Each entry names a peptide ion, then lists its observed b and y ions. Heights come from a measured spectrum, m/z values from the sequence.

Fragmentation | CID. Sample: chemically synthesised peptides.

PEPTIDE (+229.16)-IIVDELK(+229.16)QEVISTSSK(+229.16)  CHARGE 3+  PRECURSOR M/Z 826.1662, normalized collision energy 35
343.254 23 (b1) / 376.276 11 (y1)
456.338 21 (b2) / 463.308 14 (y2)
550.340 20 (y3) / 555.407 13 (b3)
635.413 24 (b7 2+) / 651.387 21 (y4)
670.434 54 (b4) / 699.442 20 (b8 2+)
738.419 65 (y5) / 763.963 100 (b9 2+)
782.969 16 (y10 2+) / 799.476 26 (b5)
813.498 78 (b10 2+) / 839.511 20 (y11 2+)
851.504 46 (y6) / 870.040 73 (b11 2+)
904.032 87 (y12 2+) / 912.560 6 (b6)
913.556 24 (b12 2+) / 950.572 29 (y7)
961.546 25 (y13 2+) / 964.079 4 (b13 2+)
1007.595 8 (b14 2+) / 1011.080 22 (y14 2+)
1051.111 4 (b15 2+) / 1067.622 80 (y15 2+)
1079.615 14 (y8) / 1207.673 12 (y9)
1269.818 2 (b7) / 1397.877 2 (b8)
1526.919 2 (b9) / 1625.988 1 (b10)
1739.072 2 (b11)

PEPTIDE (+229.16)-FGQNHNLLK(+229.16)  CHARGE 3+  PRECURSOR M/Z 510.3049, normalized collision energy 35
188.642 2 (y1 2+) / 358.747 3 (y4 2+)
376.276 50 (y1) / 377.239 12 (b1)
407.214 28 (b5 2+) / 427.276 10 (y5 2+)
434.260 1 (b2) / 464.235 76 (b6 2+)
484.298 7 (y6 2+) / 489.360 100 (y2)
520.777 56 (b7 2+) / 548.327 1 (y7 2+)
562.319 6 (b3) / 577.319 20 (b8 2+)
602.444 43 (y3) / 676.362 21 (b4)
716.487 32 (y4) / 813.421 5 (b5)

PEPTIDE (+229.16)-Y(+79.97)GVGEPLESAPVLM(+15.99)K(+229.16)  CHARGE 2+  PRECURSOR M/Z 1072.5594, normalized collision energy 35
376.276 14 (y1) / 473.200 13 (b1)
523.311 5 (y2) / 530.221 6 (b2)
629.290 16 (b3) / 636.395 10 (y3)
686.311 13 (b4) / 729.907 1 (y11 2+)
735.464 11 (y4) / 815.354 100 (b5)
832.516 46 (y5) / 836.463 1 (y14 2+)
903.553 15 (y6) / 912.407 2 (b6)
990.586 34 (y7) / 1025.491 21 (b7)
1119.628 11 (y8) / 1154.533 38 (b8)
1232.712 4 (y9) / 1241.565 5 (b9)
1312.602 24 (b10) / 1329.765 73 (y10)
1409.655 2 (b11) / 1458.807 3 (y11)
1508.724 12 (b12) / 1515.829 11 (y12)
1614.897 2 (y13) / 1621.808 9 (b13)
1671.919 5 (y14) / 1768.843 7 (b14)